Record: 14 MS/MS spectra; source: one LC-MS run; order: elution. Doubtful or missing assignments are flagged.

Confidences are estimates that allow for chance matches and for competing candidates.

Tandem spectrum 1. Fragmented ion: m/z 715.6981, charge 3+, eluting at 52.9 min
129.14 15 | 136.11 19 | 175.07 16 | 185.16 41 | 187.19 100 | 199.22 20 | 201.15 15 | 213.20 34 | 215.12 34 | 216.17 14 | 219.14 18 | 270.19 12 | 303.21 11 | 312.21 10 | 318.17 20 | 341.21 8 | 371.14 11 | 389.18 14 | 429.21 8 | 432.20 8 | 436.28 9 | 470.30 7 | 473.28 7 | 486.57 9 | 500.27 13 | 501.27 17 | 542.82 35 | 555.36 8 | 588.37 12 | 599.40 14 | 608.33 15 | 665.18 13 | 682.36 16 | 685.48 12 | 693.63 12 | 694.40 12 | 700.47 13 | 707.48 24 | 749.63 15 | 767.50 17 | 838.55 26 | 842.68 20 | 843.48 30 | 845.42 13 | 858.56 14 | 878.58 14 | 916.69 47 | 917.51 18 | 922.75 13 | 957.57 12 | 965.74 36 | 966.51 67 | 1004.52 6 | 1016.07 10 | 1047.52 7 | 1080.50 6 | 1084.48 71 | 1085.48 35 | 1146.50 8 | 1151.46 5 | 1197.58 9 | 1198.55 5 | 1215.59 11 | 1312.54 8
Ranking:
1) TISSLETTDLPAAYHIEQR (confidence 99%)
Monoisotopic mass: 2144.0750 Da; Share of listed intensity explained: 41%; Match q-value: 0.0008; Observed mass: 2144.072 Da; Order not shown by the fragments: T1-I2, L5-T7, P11-A13, H15-I16
Identified fragments: 187.19: a2, 1084.48: y9, 965.74: y17++, 542.82: y9++, 1085.48: y9 13C, 215.12: b2, 707.48: y12++, 136.11: immonium Y, 682.36: y5, 175.07: y1, 389.18: b4, 599.40: y10++, 845.42: y6, 922.75: y16++, 303.21: y2, 371.14: b4-H2O, 1197.58: y10, 1312.54: y11, 432.20: y3, 1198.55: y10 13C

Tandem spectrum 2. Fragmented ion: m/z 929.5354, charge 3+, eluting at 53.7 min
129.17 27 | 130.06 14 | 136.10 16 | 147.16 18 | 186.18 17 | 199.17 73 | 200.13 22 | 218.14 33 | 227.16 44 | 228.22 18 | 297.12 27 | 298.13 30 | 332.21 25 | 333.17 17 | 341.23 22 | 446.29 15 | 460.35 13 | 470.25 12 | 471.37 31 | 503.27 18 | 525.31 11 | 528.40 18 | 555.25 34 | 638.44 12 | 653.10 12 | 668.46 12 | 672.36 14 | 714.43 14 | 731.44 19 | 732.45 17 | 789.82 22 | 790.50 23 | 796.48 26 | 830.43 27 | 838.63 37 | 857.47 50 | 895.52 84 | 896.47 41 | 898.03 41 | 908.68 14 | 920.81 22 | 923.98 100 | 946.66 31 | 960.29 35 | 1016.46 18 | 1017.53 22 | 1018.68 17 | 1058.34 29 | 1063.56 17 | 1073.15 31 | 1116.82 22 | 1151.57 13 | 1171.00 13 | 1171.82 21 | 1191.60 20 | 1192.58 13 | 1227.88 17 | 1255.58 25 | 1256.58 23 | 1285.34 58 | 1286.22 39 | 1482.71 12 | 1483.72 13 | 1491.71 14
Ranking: none found
Observed mass: 2785.584 Da

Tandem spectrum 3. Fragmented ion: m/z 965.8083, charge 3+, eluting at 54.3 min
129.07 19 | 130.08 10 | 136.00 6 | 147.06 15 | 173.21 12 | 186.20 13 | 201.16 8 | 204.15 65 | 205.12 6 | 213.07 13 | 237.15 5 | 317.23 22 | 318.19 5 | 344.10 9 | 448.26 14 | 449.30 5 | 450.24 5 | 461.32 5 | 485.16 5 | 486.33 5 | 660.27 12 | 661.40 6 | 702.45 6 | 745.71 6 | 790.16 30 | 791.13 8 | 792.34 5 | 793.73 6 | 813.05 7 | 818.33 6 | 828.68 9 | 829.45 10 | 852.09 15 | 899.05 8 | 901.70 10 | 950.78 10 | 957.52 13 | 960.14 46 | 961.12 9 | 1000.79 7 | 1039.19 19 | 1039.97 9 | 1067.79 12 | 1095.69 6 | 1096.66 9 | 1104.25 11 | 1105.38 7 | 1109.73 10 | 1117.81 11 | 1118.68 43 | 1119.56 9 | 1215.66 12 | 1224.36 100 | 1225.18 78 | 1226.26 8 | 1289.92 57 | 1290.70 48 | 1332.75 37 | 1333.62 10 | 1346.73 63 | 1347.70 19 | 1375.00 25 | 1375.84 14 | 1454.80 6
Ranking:
1) SIMELSGRTENN(deam)RVVNFEGTPDMIGK (confidence 55%)
2) SIMELSGRTENNRVVN(deam)FEGTPDMIGK (confidence 15%)
3) SIMELSGRTEN(deam)NRVVNFEGTPDMIGK (confidence 15%)
4) something unlisted (confidence 15%)
Observed mass: 2894.403 Da
Identified fragments under the best match: 1224.36: b22++, 204.15: y2, 1346.73: b24++, 1289.92: b23++, 960.14: precursor-H2O+++, 1118.68: b20++, 1375.00: b25++, 317.23: y3, 129.07: y1-H2O, 147.06: y1, 448.26: y4, 957.52: b9-H2O, 186.20: y2-H2O, 173.21: a2, 660.27: y6, 1215.66: b22-H2O++, 1109.73: b20-H2O++ or y20-NH3++, 901.70: b16++, 201.16: b2, 818.33: y8, 461.32: b4, 449.30: y4 13C

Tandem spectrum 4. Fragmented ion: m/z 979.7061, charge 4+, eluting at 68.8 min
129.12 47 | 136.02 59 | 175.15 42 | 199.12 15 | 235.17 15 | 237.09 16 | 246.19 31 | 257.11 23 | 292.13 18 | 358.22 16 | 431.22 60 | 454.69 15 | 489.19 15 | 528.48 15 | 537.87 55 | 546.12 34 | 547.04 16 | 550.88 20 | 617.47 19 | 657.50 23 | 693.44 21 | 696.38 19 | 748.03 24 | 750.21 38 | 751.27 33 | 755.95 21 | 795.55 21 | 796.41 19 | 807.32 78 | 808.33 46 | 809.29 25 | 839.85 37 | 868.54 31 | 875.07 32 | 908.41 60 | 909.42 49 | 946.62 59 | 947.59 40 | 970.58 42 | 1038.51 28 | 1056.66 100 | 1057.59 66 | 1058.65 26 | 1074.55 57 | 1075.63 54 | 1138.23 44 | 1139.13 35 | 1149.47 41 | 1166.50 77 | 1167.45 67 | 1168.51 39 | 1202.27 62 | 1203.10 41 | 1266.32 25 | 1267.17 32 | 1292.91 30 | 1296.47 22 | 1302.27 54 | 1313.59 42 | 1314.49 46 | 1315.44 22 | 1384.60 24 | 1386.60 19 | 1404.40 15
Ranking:
1) TKKPGAGDTAFPGTGGFSATFDYQQAFGNSTGGFDGQAR at M+1 (confidence 85%)
2) something unlisted (confidence 15%)
Monoisotopic mass: 3913.7932 Da; Share of listed intensity explained: 53%; Observed mass: 3914.795 Da (M+1 peak); Order not shown by the fragments: T1-K3, P4-G5, G7-F11, P12-G15, G16-A19, F21-D22, G28-S30, G36-Q37
Identified fragments: 1056.66: b22++, 807.32: y8, 1166.50: y12, 1167.45: y12 13C, 1202.27: b24++, 908.41: y9, 431.22: y4, 136.02: immonium Y, 1074.55: b11, 537.87: b11++, 808.33: y8 13C, 1138.23: b23++, 175.15: y1, 1313.59: y13, 750.21: y7, 546.12: y5, 875.07: b19++, 246.19: y2, 1266.32: b25++, 1384.60: y14, 657.50: y13++, 257.11: b5++, 1296.47: y13-NH3, 693.44: y6, 1386.60: b15, 617.47: b20+++, 292.13: b6++, 358.22: b3, 547.04: y5 13C, 454.69: y9++

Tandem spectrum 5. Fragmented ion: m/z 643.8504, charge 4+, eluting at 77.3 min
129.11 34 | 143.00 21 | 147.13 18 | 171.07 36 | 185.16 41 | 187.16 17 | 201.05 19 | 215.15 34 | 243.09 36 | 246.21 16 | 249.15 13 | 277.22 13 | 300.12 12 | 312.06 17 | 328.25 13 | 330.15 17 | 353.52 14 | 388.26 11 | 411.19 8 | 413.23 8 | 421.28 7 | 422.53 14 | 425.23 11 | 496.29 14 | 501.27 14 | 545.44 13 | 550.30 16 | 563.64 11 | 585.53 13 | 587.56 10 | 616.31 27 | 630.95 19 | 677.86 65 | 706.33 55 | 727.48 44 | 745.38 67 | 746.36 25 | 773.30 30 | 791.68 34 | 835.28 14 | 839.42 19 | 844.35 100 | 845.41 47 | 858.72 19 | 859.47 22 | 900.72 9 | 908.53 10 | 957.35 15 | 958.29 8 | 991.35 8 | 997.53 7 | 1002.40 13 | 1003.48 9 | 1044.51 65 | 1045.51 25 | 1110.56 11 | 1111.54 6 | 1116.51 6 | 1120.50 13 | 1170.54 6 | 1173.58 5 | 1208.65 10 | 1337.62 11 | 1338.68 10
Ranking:
1) KQAALSGINGGLESASEEVIWVRR at M+2 (confidence 75%)
2) something unlisted (confidence 25%)
Observed mass: 2571.372 Da (M+2 peak)
Identified fragments: 844.35: y15++, 129.11: b2++, 616.31: y4, 1120.50: b22++, 328.25: b3, 300.12: a3 or b6++, 1110.56: b12, 563.64: y15+++, 587.56: y9++, 413.23: y3-NH3, 997.53: b11, 1111.54: b12 13C, 1173.58: y9

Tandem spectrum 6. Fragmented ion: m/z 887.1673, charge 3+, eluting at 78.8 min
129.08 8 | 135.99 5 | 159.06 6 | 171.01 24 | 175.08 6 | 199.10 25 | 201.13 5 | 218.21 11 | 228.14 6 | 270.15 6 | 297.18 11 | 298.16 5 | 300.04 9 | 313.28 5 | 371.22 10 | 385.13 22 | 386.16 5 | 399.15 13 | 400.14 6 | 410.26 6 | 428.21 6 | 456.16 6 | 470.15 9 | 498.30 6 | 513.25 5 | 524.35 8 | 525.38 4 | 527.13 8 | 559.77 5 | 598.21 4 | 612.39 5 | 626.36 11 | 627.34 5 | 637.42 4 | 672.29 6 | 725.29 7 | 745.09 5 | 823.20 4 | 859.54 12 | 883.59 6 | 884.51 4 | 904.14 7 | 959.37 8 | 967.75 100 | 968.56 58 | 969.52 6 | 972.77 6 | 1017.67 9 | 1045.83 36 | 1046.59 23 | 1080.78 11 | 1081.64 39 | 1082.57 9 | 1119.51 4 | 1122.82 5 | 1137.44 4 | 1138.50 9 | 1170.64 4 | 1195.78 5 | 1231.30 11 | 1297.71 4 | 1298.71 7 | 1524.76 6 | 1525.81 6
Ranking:
1) VVADIAGVPAQINIAEVRK(carb)PELDAK (confidence 80%)
2) something unlisted (confidence 20%)
Observed mass: 2658.480 Da
Identified fragments: 967.75: y17++, 1081.64: y20++, 1045.83: y19++, 199.10: b2, 171.01: a2, 385.13: b4, 1080.78: y9-H2O, 1231.30: y23++, 218.21: y2, 626.36: b7, 470.15: a5, 1138.50: y21++, 1017.67: y18++, 129.08: y1-H2O, 725.29: b8, 1298.71: y11, 672.29: y6, 1525.81: y13, 270.15: b3, 498.30: b5, 428.21: y4-H2O, 386.16: b4 13C, 201.13: y2-NH3, 1195.78: y22++, 627.34: b7 13C

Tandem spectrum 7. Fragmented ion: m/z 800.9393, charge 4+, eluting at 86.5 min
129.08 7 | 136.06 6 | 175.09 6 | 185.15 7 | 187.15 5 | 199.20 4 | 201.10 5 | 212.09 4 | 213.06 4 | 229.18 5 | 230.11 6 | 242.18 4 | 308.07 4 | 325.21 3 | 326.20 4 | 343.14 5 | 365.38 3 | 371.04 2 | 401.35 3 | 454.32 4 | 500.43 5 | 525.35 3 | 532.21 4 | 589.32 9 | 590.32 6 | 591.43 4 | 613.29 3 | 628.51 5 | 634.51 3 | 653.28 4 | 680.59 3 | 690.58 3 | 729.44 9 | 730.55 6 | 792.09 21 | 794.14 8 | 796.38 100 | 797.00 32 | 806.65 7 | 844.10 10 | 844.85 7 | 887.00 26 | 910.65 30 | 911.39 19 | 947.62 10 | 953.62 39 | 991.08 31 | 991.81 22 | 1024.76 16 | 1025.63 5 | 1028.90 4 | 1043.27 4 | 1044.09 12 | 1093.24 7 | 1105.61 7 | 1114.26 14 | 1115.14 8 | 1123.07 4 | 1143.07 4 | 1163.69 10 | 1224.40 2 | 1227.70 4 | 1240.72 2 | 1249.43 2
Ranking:
1) QTLQAQLTRLDLVSREEFDVQ(deam)TQVLLR (confidence 40%)
2) QTLQAQLTRLDLVSR(cit)EEFDVQTQVLLR (confidence 15%)
3) QTLQAQ(deam)LTRLDLVSREEFDVQTQVLLR (confidence 10%)
4) QTLQAQLTRLDLVSREEFDVQTQVLLR at M+1 (confidence 5%)
5) something unlisted (confidence 30%)
Observed mass: 3199.728 Da
Identified fragments under the best match: 796.38: precursor-H2O++++, 953.62: y24+++, 910.65: y15++, 991.81: b17++, 1024.76: y17++, 947.62: y24-H2O+++, 729.44: y6, 230.11: b2, 175.09: y1, 628.51: y5, 343.14: b3, 500.43: y4, 454.32: b4-NH3, 213.06: b2-NH3, 212.09: b2-H2O, 326.20: b3-NH3, 653.28: b6-NH3, 525.35: b5-NH3, 401.35: y3, 325.21: b3-H2O, 365.38: y6++

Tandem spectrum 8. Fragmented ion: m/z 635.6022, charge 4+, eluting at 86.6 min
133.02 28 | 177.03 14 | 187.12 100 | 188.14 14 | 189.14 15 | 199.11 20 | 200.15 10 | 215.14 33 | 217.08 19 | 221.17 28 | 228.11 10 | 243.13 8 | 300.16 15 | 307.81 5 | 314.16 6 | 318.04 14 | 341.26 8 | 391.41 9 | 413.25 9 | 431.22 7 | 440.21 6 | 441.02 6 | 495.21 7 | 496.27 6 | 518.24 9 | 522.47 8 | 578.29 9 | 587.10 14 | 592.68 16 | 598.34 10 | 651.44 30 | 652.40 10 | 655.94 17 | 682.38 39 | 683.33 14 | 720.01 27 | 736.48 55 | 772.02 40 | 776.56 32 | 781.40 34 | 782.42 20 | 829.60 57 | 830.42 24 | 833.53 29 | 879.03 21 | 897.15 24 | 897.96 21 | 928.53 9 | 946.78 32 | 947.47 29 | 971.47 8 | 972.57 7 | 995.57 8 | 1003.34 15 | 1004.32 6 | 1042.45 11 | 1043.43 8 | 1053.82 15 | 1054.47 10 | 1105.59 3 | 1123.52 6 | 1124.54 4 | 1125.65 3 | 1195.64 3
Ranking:
1) ARLVLEVVDAGIEEWGADRIGIR at M+2 (confidence 99%)
Monoisotopic mass: 2536.3762 Da; Share of listed intensity explained: 34%; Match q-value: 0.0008; Observed mass: 2538.380 Da (M+2 peak); Order not shown by the fragments: A1-R2, V4-E6, W15-D18, R19-R23
Identified fragments: 829.60: y15++, 736.48: y13++, 772.02: y14++, 682.38: b6, 781.40: b7, 651.44: y11++, 879.03: y16++, 782.42: b7 13C, 587.10: y10++, 228.11: b2, 928.53: y17++, 391.41: b7++, 995.57: b9, 341.26: b3, 522.47: y9++, 1123.52: b11, 307.81: y5++, 1124.54: b11 13C, 1105.59: b11-H2O

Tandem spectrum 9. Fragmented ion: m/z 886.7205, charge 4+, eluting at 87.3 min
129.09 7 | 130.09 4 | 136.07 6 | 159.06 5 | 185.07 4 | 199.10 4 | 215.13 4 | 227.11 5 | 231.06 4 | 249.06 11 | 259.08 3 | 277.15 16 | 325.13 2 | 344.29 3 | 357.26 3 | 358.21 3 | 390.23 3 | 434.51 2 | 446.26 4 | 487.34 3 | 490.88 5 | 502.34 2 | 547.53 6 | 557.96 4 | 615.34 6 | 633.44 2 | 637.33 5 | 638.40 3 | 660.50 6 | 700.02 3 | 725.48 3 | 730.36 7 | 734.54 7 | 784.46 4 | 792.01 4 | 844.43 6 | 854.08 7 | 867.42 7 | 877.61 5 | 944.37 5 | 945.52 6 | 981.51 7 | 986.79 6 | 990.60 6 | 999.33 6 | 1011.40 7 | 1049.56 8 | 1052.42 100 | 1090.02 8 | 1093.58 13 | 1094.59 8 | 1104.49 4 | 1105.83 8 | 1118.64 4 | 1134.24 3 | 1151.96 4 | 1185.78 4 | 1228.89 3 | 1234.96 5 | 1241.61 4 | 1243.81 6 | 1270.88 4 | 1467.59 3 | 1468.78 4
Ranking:
1) EFIPVQGVYAAGRLDRDSEGLLVLTNN(deam)GALQAR (confidence 85%)
2) something unlisted (confidence 15%)
Monoisotopic mass: 3542.8481 Da; Share of listed intensity explained: 41%; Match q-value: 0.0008; Observed mass: 3542.853 Da; Order not shown by the fragments: E1-F2, P4-A10, A11-V23, G28-R33
Identified fragments: 1052.42: b19++ or y30+++, 277.15: b2, 249.06: a2, 730.36: y7, 945.52: y9, 844.43: y8, 1243.81: b23++, 136.07: immonium Y, 615.34: y6, 1104.49: b10, 259.08: b2-H2O, 390.23: b3

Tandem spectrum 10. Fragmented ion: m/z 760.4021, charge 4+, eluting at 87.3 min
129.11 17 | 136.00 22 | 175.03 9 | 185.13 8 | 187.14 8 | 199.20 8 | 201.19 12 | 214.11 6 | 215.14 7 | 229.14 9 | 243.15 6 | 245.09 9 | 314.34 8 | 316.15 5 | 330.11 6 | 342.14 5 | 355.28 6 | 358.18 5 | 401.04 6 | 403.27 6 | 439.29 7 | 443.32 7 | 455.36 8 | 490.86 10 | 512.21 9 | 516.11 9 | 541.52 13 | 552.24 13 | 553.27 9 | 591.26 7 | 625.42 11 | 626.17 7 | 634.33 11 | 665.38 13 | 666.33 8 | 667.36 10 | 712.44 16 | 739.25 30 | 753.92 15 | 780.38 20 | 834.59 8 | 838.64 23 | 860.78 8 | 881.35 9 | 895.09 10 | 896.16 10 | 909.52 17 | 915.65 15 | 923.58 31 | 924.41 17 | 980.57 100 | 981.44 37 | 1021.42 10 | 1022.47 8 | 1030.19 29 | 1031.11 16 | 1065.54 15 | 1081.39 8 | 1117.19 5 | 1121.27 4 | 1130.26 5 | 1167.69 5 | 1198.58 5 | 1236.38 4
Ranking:
1) HTTVLLDEAVNGLNIRPDGIYID(-h2o)GTFGR (confidence 40%)
2) HTTVLLDEAVNGLNIRPD(-h2o)GIYIDGTFGR (confidence 25%)
3) HTTVLLDEAVNGLNIRPDGIYIDGT(-h2o)FGR (confidence 15%)
4) something unlisted (confidence 20%)
Observed mass: 3037.579 Da
Identified fragments under the best match: 923.58: y17++, 739.25: b14++, 1030.19: y19++, 838.64: y15++, 136.00: immonium Y, 780.38: b7, 909.52: b8, 753.92: y21+++, 1065.54: y20++ or b20++, 665.38: b6, 552.24: b5, 634.33: y6, 895.09: y16++, 490.86: b9++, 512.21: y9++, 175.03: y1, 455.36: b8++, 215.14: y2-NH3, 439.29: b4, 214.11: y2-H2O, 1130.26: y21++, 1121.27: y21-H2O++

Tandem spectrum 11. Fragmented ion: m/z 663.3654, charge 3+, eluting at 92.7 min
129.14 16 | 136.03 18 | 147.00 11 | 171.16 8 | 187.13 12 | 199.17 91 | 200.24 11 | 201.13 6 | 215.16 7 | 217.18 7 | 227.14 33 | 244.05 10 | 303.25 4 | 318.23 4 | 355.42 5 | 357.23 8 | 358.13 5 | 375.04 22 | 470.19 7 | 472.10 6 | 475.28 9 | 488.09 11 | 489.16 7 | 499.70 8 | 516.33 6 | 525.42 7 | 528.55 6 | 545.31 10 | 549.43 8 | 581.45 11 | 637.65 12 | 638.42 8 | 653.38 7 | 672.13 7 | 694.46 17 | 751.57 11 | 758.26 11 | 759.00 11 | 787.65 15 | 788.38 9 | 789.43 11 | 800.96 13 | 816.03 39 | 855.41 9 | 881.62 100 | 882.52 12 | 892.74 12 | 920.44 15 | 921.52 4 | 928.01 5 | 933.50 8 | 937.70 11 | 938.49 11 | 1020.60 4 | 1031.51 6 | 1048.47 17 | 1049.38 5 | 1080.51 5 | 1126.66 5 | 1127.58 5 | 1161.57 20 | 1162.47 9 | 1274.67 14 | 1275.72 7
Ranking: none found
Observed mass: 1987.074 Da

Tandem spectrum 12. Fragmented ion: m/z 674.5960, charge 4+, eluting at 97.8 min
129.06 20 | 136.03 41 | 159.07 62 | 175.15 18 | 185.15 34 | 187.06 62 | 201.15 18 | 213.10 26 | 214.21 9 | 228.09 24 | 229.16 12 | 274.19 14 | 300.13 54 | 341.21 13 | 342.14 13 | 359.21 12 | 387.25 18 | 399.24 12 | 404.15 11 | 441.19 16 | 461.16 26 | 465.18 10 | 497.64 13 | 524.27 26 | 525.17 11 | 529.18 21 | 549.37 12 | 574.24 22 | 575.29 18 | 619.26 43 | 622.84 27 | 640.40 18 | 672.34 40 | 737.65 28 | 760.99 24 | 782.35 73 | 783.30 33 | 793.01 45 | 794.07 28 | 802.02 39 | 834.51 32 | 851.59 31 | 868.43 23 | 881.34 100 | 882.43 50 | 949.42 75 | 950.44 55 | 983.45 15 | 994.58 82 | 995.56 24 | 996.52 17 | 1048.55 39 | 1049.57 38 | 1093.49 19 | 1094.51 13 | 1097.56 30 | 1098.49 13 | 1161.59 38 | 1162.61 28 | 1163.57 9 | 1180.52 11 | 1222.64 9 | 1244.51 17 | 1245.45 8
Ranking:
1) K(ac)FFPGYVLVQMVM(ox)NDASWHLVR (confidence 30%)
2) (ac)-KFFPGYVLVQMVM(ox)NDASWHLVR (confidence 30%)
3) something unlisted (confidence 40%)
Observed mass: 2694.355 Da
Identified fragments under the best match: 881.34: b7, 994.58: b8, 782.35: b6, 159.07: immonium W, 300.13: b2-H2O, 882.43: b7 13C, 619.26: b5, 136.03: immonium Y, 672.34: y11++, 802.02: y13++, 783.30: b6 13C, 851.59: y14++, 1097.56: y9, 622.84: y10++, 524.27: y4, 995.56: b8 13C, 868.43: y7, 1093.49: b9, 387.25: y3, 175.15: y1, 1244.51: y10, 441.19: b7++, 983.45: y8, 274.19: y2, 1094.51: b9 13C, 1098.49: y9 13C, 399.24: y6++, 549.37: y9++, 525.17: y4 13C, 1180.52: y20-H2O++, 465.18: b3, 1245.45: y10 13C

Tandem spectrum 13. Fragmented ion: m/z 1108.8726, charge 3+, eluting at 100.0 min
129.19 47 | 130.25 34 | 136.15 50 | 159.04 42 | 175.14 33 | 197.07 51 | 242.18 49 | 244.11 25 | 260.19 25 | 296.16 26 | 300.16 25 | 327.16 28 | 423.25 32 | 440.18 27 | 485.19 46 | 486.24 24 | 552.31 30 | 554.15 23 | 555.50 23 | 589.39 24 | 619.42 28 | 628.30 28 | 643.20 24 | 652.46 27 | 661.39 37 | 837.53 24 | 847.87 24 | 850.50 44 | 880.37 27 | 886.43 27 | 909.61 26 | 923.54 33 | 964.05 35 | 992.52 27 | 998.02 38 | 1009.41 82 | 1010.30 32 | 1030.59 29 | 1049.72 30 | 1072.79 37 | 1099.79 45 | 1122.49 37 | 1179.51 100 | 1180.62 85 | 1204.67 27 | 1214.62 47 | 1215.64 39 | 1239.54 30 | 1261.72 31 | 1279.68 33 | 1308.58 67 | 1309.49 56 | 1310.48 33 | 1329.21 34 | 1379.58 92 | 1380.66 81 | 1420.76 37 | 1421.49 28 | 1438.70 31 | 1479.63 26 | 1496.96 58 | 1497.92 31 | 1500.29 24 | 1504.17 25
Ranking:
1) LQQDPPRNVEGSVYDFVAEGIEEQAEYLK at M+1 (confidence 75%)
2) LQQDPPRN(deam)VEGSVYDFVAEGIEEQAEYLK (confidence 10%)
3) something unlisted (confidence 15%)
Observed mass: 3323.596 Da (M+1 peak)
Identified fragments under the best match: 1179.51: y10, 1379.58: y12, 1180.62: y10 13C, 1009.41: y8, 1380.66: y12 13C, 1308.58: y11, 1309.49: y11 13C, 136.15: immonium Y, 242.18: b2, 485.19: b4, 1122.49: y9, 661.39: b12++, 1072.79: b19++, 964.05: b17-H2O++, 923.54: b16++, 1010.30: y8 13C, 423.25: y3, 552.31: y4, 652.46: b12-H2O++, 880.37: y7, 260.19: y2, 589.39: b10++, 554.15: a5

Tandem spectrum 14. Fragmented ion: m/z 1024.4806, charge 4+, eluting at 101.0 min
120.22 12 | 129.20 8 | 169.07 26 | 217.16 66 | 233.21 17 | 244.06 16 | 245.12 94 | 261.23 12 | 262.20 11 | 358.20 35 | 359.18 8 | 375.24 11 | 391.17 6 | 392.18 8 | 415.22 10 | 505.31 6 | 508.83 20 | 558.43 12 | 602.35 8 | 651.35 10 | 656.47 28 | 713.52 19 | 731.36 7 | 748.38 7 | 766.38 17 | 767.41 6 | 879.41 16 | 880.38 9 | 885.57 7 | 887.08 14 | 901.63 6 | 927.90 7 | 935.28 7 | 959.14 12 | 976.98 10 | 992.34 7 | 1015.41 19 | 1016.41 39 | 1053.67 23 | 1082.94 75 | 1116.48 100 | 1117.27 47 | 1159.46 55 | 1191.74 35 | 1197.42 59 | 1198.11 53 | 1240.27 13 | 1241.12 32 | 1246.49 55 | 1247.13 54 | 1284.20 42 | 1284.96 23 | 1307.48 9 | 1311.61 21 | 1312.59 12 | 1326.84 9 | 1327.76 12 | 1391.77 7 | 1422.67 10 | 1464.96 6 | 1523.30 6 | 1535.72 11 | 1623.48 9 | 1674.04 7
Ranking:
1) IMLFNETSDDFEFN(deam)ADRYLFAENPVVHLDTATSGSK (confidence 35%)
2) IMLFN(deam)ETSDDFEFNADRYLFAENPVVHLDTATSGSK (confidence 25%)
3) IMLFNETSDDFEFNADRYLFAEN(deam)PVVHLDTATSGSK (confidence 10%)
4) IMLFNETSDDFEFNADRYLFAENPVVHLDTATSGSK at M+1 (confidence 10%)
5) something unlisted (confidence 20%)
Observed mass: 4093.893 Da
Identified fragments under the best match: 1116.48: y30+++, 245.12: b2, 1082.94: y29+++, 217.16: a2, 1246.49: y33+++, 1159.46: y31+++, 1284.20: y34+++, 1016.41: y10, 358.20: b3, 656.47: y13++, 1311.61: y13, 508.83: y10++, 713.52: y14++, 766.38: y8, 879.41: y9, 887.08: y17++, 1240.27: b32+++, 1312.59: y13 13C, 120.22: immonium F, 558.43: y11++, 651.35: y7, 1326.84: b22-H2O++ or y24++, 880.38: y9 13C, 602.35: b5-NH3, 359.18: b3 13C, 129.20: y1-H2O, 1391.77: y25++, 731.36: b6-NH3, 748.38: b6, 767.41: y8 13C, 505.31: b4

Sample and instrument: Peptides were produced with trypsin as the protease. These are HCD spectra acquired on Orbitrap Fusion. Fragment tolerance: 0.5 m/z.